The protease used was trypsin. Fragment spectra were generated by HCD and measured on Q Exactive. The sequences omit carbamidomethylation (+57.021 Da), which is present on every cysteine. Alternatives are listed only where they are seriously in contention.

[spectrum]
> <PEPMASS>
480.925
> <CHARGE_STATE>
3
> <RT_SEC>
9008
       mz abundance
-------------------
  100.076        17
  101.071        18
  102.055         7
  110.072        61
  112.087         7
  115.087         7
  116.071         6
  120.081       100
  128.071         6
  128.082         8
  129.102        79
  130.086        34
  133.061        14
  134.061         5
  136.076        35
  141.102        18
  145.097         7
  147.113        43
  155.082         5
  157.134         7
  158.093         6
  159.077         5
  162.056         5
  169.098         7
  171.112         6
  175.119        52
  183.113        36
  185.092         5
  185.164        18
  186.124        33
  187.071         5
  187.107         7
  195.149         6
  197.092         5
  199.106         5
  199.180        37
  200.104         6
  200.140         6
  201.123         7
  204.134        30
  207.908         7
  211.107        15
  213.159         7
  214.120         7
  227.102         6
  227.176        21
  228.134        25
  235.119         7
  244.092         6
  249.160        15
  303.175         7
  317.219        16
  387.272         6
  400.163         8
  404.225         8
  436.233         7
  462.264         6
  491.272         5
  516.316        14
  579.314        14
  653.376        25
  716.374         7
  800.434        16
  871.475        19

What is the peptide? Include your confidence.
1. LNVDQAFHELVR 99%

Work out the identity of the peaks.
| m/z | ion |
|---|---|
| 101.071 | Imm-Q |
| 102.055 | Imm-E |
| 110.072 | Imm-H |
| 112.087 | Imm-R-NH3 |
| 120.081 | Imm-F |
| 158.093 | y1-NH3+ |
| 175.119 | y1+ |
| 200.140 | a2+ |
| 211.107 | b2-NH3+ |
| 228.134 | b2+ |
| 387.272 | y3+ |
| 491.272 | y8-H2O++ |
| 516.316 | y4+ |
| 653.376 | y5+ |
| 800.434 | y6+ |
| 871.475 | y7+ |

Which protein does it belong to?
RAS related 2 (RRAS2, H0ZDL9), residues 161 to 172.